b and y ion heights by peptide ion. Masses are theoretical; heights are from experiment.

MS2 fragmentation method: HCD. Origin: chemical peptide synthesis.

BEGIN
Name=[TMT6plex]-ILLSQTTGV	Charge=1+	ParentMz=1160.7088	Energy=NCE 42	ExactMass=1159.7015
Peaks
175.108 (2) (y2)
343.254 (100) (b1)
456.338 (60) (b2)
569.422 (18) (b3)
656.454 (7) (b4)
784.513 (2) (b5)
END

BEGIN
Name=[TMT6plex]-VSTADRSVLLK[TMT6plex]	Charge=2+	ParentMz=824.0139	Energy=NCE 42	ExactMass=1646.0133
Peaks
329.239 (61) (b1)
376.276 (100) (y1)
416.271 (36) (b2)
430.245 (13) (b6++)
472.826 (31) (y6++)
473.761 (5) (b7++)
489.360 (29) (y2)
517.318 (16) (b3)
565.858 (6) (y8++)
579.838 (5) (b9++)
588.355 (18) (b4)
602.444 (27) (y3)
701.512 (13) (y4)
703.382 (51) (b5)
788.544 (20) (y5)
859.484 (15) (b6)
944.645 (24) (y6)
946.516 (6) (b7)
1158.668 (6) (b9)
1271.752 (11) (b10)
1318.789 (20) (y10)
END

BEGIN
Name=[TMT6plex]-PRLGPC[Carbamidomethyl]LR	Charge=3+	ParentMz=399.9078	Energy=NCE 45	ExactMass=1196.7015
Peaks
175.119 (100) (y1)
242.166 (18) (b2++)
273.147 (7) (y4++)
288.203 (18) (y2)
327.223 (34) (b1)
375.745 (5) (b5++)
448.234 (22) (y3)
483.324 (7) (b2)
545.286 (14) (y4)
602.308 (22) (y5)
715.392 (14) (y6)
END

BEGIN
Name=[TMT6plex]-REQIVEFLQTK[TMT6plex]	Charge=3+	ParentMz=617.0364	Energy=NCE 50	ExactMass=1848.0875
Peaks
193.639 (17) (b1++)
258.161 (45) (b2++)
322.190 (100) (b3++)
376.276 (91) (y1)
378.732 (36) (b4++)
386.271 (28) (b1)
428.266 (32) (b5++)
477.323 (80) (y2)
492.787 (43) (b6++)
515.314 (61) (b2)
566.322 (4) (b7++)
605.382 (27) (y3)
643.372 (44) (b3)
718.466 (11) (y4)
732.419 (1) (y10++)
756.457 (31) (b4)
855.525 (16) (b5)
865.534 (3) (y5)
984.568 (32) (b6)
1131.636 (4) (b7)
END

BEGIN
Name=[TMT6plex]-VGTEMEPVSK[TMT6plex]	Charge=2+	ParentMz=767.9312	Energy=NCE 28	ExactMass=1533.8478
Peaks
329.239 (47) (b1)
376.276 (24) (y1)
386.260 (11) (b2)
463.308 (31) (y2)
487.308 (12) (b3)
562.376 (4) (y3)
616.350 (36) (b4)
659.429 (100) (y4)
747.391 (22) (b5)
788.472 (21) (y5)
876.433 (72) (b6)
919.512 (26) (y6)
1048.555 (9) (y7)
1072.555 (13) (b8)
1149.602 (4) (y8)
1159.587 (9) (b9)
1206.624 (36) (y9)
END

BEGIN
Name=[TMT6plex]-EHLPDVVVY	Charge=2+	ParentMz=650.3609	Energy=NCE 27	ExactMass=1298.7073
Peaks
182.081 (3) (y1)
281.150 (7) (y2)
411.221 (31) (b5++)
460.756 (100) (b6++)
510.290 (78) (b7++)
559.824 (12) (b8++)
609.356 (20) (b3)
821.435 (5) (b5)
920.504 (11) (b6)
1019.572 (15) (b7)
END

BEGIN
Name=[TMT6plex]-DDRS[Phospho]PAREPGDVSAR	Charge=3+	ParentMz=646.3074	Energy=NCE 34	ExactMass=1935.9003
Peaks
175.119 (63) (y1)
246.156 (5) (y2)
333.188 (3) (y3)
345.197 (43) (b1)
392.165 (8) (b4++)
432.257 (100) (y4)
460.224 (31) (b2)
493.754 (6) (y9++)
577.799 (73) (y11++)
604.305 (25) (y6)
616.325 (10) (b3)
618.782 (7) (b8++)
701.358 (36) (y7)
739.349 (28) (y13++)
753.333 (13) (b11++)
830.400 (16) (y8)
846.383 (7) (b13++)
END

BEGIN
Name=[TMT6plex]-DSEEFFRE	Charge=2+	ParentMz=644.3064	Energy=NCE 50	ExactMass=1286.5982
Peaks
148.060 (8) (y1)
304.162 (12) (y2)
345.197 (72) (b1)
432.229 (49) (b2)
451.230 (5) (y3)
561.272 (100) (b3)
598.298 (19) (y4)
690.314 (68) (b4)
727.341 (6) (y5)
837.383 (6) (b5)
943.416 (6) (y7)
END

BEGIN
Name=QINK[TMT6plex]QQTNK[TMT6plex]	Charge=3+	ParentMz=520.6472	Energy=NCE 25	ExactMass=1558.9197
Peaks
242.150 (14) (b2)
296.187 (6) (y3++)
356.193 (7) (b3)
357.229 (20) (b4++)
376.276 (27) (y1)
421.258 (26) (b5++)
485.288 (42) (b6++)
490.319 (54) (y2)
535.811 (9) (b7++)
591.366 (98) (y3)
602.874 (11) (y6++)
659.896 (100) (y7++)
713.451 (8) (b4)
719.425 (43) (y4)
847.484 (17) (y5)
END

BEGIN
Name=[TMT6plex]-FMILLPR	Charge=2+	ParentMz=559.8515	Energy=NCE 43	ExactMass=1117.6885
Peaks
175.119 (43) (y1)
272.172 (40) (y2)
377.239 (38) (b1)
385.256 (9) (y3)
498.340 (17) (y4)
508.279 (69) (b2)
611.424 (14) (y5)
621.363 (100) (b3)
734.447 (71) (b4)
742.464 (18) (y6)
847.531 (15) (b5)
END

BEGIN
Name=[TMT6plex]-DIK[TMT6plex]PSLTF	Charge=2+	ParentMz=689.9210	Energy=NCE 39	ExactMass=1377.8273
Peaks
166.086 (12) (y1)
267.134 (14) (y2)
345.197 (100) (b1)
456.800 (11) (b4++)
458.281 (36) (b2)
500.316 (75) (b5++)
556.858 (39) (b6++)
564.303 (12) (y5)
607.381 (24) (b7++)
815.539 (13) (b3)
921.561 (11) (y6)
999.624 (4) (b5)
1034.645 (10) (y7)
END

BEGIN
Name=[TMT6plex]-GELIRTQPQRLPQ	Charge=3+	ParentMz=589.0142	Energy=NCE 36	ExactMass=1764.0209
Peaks
244.129 (80) (y2)
399.755 (40) (b5++)
416.234 (40) (b2)
514.309 (100) (b7++)
529.318 (80) (b3)
626.864 (20) (b9++)
642.402 (40) (b4)
675.404 (20) (y11++)
738.426 (60) (y6)
967.532 (20) (y8)
END

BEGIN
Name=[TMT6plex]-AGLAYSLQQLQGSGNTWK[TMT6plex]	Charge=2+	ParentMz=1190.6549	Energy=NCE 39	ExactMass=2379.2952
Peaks
301.207 (35) (b1)
358.229 (55) (b2)
376.276 (91) (y1)
471.313 (87) (b3)
542.350 (100) (b4)
562.355 (56) (y2)
663.403 (30) (y3)
705.413 (62) (b5)
777.446 (13) (y4)
792.445 (68) (b6)
834.467 (22) (y5)
905.529 (35) (b7)
921.499 (22) (y6)
978.521 (51) (y7)
1033.588 (44) (b8)
1106.579 (30) (y8)
1161.646 (36) (b9)
1219.663 (28) (y9)
1347.722 (13) (y10)
1402.789 (10) (b11)
END

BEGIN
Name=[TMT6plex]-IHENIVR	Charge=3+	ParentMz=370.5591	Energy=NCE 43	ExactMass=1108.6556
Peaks
175.119 (62) (y1)
240.660 (14) (b2++)
274.187 (26) (y2)
305.182 (6) (b3++)
343.254 (100) (b1)
362.203 (4) (b4++)
387.271 (12) (y3)
480.313 (22) (b2)
501.314 (16) (y4)
630.357 (6) (y5)
END